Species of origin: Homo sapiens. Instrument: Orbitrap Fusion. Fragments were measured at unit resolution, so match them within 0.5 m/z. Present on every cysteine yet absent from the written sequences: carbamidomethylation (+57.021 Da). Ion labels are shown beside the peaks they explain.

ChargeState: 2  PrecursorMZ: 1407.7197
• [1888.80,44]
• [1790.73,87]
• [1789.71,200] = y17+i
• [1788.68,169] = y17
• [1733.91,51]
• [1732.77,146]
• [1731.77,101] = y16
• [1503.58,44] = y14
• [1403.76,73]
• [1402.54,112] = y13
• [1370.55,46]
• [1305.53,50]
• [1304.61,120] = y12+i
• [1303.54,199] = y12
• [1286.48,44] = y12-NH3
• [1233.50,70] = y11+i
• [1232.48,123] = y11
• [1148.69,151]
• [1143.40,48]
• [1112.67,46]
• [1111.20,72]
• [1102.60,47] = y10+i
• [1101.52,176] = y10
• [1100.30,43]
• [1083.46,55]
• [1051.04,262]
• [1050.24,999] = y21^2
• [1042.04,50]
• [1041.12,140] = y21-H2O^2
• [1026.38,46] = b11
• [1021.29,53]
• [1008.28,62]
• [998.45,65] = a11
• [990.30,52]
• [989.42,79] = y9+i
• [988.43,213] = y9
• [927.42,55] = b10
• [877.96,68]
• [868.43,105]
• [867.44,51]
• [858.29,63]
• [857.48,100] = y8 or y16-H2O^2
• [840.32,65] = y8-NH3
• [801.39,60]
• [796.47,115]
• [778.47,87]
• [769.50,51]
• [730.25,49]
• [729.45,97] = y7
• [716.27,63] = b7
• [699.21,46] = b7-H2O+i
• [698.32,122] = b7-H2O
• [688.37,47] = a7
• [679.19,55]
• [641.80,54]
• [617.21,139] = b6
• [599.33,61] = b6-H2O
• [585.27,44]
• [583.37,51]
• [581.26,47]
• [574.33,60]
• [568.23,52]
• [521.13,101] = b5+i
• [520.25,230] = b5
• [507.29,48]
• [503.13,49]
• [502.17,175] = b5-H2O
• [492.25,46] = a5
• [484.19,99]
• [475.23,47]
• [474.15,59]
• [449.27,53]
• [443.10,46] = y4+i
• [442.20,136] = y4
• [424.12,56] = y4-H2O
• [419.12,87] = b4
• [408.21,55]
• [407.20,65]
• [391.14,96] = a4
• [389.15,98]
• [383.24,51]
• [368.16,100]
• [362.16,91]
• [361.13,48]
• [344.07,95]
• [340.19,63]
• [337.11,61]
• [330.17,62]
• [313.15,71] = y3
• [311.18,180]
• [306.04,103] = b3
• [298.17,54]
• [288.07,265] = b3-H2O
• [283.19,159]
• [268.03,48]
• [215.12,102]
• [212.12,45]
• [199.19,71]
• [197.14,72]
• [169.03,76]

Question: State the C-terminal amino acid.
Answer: Lysine, K.

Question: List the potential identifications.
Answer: ASFITPVPGGVGPMTVAMLMQSTVESAK(+8.01)
Confidence in the match: secure, 99%